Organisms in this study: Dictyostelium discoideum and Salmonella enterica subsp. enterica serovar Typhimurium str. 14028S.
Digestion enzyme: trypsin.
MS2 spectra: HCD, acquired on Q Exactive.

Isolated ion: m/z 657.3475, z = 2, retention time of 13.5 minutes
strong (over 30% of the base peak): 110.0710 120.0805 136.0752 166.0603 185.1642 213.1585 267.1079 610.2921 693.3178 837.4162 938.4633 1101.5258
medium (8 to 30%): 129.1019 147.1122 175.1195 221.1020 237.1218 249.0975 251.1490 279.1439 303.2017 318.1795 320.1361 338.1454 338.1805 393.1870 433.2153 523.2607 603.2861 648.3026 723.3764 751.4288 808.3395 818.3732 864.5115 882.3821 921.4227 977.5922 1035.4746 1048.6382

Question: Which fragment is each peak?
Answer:
m/z 175.1195: y1 +R
m/z 523.2607: y4 +NFS
m/z 610.2921: y5 +S
m/z 723.3764: y6 +I
m/z 837.4162: y7 +N
m/z 938.4633: y8 +T
m/z 1101.5258: y9 +Y
m/z 213.1585: b2 +VL
m/z 185.1642: a2
m/z 120.0805: immonium F
m/z 136.0752: immonium Y

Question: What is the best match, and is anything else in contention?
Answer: VLYTNISNFSR - 99%
Probably co-isolated: EHALLAYTLGVK/2 at m/z 657.87, with y1 147.1122, b2 267.1079, y3 303.2017, b3 338.1454, y7 751.4288, y8 864.5115, y9 977.5922, y10 1048.6382